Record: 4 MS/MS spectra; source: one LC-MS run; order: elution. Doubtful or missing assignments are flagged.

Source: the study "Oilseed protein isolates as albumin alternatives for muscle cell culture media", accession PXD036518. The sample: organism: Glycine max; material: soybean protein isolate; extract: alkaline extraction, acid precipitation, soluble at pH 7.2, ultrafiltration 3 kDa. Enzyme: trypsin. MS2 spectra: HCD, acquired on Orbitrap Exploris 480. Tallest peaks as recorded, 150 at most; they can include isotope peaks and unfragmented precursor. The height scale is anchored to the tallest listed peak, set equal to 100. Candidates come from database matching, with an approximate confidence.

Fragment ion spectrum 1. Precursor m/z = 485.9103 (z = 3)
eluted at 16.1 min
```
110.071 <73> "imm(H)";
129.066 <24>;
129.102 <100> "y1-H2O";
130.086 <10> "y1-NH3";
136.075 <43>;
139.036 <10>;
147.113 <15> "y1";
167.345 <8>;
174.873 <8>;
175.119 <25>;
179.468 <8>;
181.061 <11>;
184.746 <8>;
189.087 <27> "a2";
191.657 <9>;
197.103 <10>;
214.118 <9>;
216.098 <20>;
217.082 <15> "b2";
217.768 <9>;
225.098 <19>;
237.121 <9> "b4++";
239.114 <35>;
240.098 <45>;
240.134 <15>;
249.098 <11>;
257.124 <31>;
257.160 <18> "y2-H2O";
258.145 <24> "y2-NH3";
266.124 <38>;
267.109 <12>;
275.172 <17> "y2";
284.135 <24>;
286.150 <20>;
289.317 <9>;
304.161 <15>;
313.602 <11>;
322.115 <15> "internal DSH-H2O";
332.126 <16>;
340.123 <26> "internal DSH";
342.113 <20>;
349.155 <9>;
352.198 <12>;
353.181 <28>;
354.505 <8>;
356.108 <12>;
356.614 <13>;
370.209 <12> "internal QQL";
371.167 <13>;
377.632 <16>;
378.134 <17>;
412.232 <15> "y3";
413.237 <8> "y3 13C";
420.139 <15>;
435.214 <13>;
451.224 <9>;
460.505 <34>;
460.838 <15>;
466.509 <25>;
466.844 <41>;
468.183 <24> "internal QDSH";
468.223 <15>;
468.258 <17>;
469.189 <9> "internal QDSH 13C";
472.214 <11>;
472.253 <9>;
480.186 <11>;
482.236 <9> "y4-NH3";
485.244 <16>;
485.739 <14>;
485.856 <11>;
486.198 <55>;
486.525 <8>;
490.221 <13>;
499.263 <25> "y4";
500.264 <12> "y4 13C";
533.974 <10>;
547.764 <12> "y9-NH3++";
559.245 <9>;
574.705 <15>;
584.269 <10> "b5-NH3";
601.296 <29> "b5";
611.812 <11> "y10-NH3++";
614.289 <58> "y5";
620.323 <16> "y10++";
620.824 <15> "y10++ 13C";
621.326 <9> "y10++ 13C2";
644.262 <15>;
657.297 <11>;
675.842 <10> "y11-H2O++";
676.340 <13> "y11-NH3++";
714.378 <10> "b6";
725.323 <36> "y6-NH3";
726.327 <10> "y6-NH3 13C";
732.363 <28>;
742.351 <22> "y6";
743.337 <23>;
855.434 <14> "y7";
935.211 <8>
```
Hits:
  SQ[+0.9840]KQQLQDSHQK, 0.80
  SQKQQ[+0.9840]LQDSHQK, 0.15
The fragments leave the site open.
Measured neutral mass: 1454.709 Da

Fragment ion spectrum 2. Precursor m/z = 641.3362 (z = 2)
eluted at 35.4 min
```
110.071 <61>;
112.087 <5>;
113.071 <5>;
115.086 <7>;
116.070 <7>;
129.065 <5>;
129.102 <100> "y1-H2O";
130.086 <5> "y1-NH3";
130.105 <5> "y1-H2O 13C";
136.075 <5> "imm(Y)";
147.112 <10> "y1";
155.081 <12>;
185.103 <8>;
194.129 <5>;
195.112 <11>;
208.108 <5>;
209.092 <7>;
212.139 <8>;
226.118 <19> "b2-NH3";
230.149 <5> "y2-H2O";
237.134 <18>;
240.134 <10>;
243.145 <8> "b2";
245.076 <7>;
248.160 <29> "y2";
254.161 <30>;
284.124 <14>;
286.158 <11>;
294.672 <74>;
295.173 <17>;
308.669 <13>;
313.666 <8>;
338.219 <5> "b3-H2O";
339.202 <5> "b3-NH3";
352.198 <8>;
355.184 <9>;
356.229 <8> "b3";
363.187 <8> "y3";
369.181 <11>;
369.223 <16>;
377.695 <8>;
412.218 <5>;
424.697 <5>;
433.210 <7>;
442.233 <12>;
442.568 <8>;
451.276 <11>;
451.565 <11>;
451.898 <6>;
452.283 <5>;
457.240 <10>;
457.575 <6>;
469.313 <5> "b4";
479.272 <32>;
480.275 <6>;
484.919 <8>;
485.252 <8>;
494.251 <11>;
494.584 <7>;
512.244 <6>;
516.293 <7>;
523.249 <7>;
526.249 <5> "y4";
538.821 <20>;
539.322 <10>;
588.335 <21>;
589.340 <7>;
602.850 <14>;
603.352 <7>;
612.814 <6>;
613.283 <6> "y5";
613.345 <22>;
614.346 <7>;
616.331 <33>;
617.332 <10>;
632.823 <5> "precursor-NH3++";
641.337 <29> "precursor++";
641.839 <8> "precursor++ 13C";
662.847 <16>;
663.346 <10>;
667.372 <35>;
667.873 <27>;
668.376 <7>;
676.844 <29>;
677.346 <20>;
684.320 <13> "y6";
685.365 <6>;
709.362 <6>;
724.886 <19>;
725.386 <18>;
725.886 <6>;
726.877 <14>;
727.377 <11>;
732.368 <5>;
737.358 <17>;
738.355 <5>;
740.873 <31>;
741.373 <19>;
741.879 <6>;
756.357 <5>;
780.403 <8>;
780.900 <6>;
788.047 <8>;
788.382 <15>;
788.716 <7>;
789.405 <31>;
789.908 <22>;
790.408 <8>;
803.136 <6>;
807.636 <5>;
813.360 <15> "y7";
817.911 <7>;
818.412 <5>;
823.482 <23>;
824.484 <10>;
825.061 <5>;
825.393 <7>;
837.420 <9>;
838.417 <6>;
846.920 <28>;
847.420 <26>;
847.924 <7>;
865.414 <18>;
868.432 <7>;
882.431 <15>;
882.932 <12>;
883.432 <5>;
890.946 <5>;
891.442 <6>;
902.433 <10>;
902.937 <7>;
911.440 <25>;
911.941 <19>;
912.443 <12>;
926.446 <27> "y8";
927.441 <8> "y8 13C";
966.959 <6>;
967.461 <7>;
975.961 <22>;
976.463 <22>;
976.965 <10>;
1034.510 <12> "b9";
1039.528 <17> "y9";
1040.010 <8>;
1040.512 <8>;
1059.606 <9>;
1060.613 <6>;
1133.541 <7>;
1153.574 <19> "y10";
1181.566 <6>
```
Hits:
  KNILEASYDTK, 0.90
Elemental formula: C56H92N14O20
Bond coverage: 10 of 10
Measured neutral mass: 1280.658 Da
Residues the ladder does not order: none

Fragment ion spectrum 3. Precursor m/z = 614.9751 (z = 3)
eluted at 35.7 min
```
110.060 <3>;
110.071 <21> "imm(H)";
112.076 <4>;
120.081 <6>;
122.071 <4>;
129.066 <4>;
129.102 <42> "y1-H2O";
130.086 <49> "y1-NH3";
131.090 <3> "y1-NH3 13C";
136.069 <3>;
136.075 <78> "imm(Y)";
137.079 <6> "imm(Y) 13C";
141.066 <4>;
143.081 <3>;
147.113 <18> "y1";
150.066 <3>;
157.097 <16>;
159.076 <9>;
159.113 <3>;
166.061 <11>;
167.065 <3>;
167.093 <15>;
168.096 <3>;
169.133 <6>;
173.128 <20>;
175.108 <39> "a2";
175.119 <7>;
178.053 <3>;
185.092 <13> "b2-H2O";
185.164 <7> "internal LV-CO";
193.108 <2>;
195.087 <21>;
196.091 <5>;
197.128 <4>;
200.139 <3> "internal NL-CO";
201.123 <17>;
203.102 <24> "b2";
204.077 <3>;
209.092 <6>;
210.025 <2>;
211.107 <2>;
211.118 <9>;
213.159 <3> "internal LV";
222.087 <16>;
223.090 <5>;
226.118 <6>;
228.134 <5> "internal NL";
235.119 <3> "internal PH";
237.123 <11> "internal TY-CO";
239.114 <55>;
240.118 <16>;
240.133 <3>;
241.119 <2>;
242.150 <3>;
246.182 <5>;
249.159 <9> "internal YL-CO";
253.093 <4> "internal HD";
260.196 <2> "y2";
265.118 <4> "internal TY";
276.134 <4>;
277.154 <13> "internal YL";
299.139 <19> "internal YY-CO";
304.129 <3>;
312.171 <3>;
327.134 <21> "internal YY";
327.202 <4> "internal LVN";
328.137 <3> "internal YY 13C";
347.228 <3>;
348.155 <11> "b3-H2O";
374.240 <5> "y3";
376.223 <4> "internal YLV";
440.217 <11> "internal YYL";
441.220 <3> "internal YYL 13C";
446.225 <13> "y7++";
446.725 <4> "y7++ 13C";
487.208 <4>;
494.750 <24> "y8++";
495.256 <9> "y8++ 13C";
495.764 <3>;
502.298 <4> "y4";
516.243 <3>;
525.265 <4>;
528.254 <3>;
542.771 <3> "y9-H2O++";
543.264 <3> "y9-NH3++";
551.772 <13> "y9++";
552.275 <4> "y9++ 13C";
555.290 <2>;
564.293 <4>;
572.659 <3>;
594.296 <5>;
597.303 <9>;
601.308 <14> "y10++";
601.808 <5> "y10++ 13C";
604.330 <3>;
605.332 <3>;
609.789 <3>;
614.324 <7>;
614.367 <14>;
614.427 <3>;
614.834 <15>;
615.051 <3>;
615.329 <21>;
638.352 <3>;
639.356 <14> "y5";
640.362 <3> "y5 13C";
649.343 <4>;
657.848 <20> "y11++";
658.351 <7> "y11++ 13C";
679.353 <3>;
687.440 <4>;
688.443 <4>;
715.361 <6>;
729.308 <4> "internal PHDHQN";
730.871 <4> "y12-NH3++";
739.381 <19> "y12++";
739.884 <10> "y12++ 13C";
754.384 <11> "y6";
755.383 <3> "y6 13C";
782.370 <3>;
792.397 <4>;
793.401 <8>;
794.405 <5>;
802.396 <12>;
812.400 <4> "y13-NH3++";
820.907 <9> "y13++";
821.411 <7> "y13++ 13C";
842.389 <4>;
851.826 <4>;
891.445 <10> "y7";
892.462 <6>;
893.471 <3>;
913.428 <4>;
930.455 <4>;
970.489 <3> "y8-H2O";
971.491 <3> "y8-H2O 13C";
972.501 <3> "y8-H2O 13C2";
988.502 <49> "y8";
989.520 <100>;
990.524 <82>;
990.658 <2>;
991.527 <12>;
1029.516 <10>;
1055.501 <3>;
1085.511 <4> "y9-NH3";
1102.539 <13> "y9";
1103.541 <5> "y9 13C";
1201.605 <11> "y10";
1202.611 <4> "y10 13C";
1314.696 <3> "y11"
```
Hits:
  TTYYLVNPHDHQNLK, 0.99
Elemental formula: C83H123N23O25
Bond coverage: 13 of 14
Measured neutral mass: 1841.903 Da
Residues the ladder does not order: none

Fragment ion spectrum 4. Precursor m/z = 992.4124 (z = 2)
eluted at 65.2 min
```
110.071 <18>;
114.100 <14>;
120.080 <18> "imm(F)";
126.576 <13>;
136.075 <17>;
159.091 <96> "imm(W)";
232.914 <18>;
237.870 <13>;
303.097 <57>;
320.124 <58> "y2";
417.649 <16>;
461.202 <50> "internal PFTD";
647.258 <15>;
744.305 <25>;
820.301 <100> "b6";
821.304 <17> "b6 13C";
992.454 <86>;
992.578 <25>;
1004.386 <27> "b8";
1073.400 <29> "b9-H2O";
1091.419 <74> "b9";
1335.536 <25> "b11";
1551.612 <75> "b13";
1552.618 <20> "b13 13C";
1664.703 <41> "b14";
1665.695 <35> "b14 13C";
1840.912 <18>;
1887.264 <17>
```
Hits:
  SRDWC[+57.0215]DPSSPFTDLWD, 0.90
Elemental formula: C87H118N22O30S
Bond coverage: 6 of 15
Measured neutral mass: 1982.810 Da
Residues the ladder does not order: S1-D6, P7-S8, P10-F11, T12-D13, W15-D16